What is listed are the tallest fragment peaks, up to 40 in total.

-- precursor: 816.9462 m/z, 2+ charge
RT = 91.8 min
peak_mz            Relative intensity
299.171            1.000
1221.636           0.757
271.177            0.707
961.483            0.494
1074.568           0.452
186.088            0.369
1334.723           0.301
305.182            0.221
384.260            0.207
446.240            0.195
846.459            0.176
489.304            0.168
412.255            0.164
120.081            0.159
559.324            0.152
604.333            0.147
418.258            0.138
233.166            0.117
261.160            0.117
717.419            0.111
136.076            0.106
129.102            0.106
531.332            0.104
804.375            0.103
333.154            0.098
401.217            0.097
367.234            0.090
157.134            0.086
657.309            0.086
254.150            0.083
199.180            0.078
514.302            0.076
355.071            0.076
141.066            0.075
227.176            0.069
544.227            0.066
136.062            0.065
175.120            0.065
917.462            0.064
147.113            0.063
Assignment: GGAIIFIDELDAIGTK
Certainty: confident
PTMs: none | Elemental formula: C74H121N17O24 | Bond coverage: 11 of 15 | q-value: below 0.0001 | Measured neutral mass: 1631.878 Da | Residues the ladder does not order: G1-A3, A12-I13, G14-T15
Fragment matches: 120.08 F immonium, 129.10 y1-H2O, 147.11 y1, 186.09 b3, 199.18 int(II-CO), 227.18 int(II), 233.17 int(IF-CO), 261.16 int(IF), 271.18 a4, 299.17 b4, 305.18 y3, 384.26 a5, 412.26 b5, 489.30 y5, 531.33 a6, 559.32 b6, 604.33 y6, 717.42 y7, 846.46 y8, 961.48 y9, 1074.57 y10, 1221.64 y11, 1334.72 y12

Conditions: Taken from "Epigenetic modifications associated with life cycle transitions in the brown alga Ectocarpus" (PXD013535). organism=Ectocarpus siliculosus. The study surveys histone post-translational modifications in the brown alga Ectocarpus by mass spectrometry of gel-purified histones. It combines this census with ChIP-seq and RNA-seq of sporophyte and gametophyte generations to relate histone marks to generation-biased gene expression. The deposited runs are identification runs. Protein digestion was performed with trypsin. The instrument was Q Exactive HF-X, and the fragmentation method was HCD.